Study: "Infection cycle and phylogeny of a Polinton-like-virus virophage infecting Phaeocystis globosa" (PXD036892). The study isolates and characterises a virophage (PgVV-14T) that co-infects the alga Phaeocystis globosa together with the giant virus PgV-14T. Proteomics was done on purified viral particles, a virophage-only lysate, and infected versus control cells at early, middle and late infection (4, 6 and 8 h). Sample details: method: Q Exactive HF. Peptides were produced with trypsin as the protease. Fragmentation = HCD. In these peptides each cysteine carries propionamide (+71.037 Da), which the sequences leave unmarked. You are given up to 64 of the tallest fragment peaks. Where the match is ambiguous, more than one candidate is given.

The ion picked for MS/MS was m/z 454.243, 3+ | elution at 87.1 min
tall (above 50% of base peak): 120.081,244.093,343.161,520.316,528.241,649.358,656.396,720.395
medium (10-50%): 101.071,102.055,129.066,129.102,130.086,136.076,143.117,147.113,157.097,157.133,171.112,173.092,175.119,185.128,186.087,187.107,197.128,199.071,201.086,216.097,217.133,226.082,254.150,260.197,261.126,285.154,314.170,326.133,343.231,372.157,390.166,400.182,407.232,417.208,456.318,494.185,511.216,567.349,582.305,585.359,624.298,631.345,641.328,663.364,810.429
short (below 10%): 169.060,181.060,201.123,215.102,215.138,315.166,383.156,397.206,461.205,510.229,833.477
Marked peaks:
| m/z | ion |
|---|---|
| 244.093 | b2 |
| 343.161 | b3 |
| 649.358 | y5 |
| 720.395 | y6 |
| 520.316 | y4 |
| 528.241 | b5 |
| 656.396 | y6-CH4SO |
| 585.359 | y5-CH4SO |
| 129.102 | y1-H2O |
| 407.232 | y3 |
| 285.154 | internal VGQ |
| 216.097 | a2 |
| 456.318 | y4-CH4SO |
| 102.055 | immonium E |
| 400.182 | b4 |
| 147.113 | y1 |
| 186.087 | internal GQ |
| 260.197 | y2 |
| 343.231 | y3-CH4SO |
| 226.082 | b2-H2O |
| 372.157 | internal ELM[Oxidation]-H2O |
| 130.086 | y1-NH3 |
| 631.345 | y5-H2O |
| 201.086 | internal AE |
| 390.166 | internal ELM[Oxidation] |
| 173.092 | internal AE-CO |
| 641.328 | b6 |
| 157.133 | internal IA-CO |
| 261.126 | internal LM[Oxidation] |
| 314.170 | internal IAE |
| 511.216 | b5-NH3 |
| 185.128 | internal IA |
| 101.071 | immonium Q |
| 157.097 | internal VG |
| 326.133 | b3-NH3 |
| 624.298 | b6-NH3 |
| 461.205 | internal AELM[Oxidation] |
| 833.477 | y7 |
| 315.166 | a3 |
| 510.229 | b5-H2O |
| 383.156 | b4-NH3 |
Call: NEVGQIAELM[Oxidation]LK
Match confidence: 99%
Elemental formula: C58H101N15O20S | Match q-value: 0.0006 | Source protein: Clp protease ATP binding subunit (clpC, A0A891ZQP2) | Residues the ladder does not order: N1-E2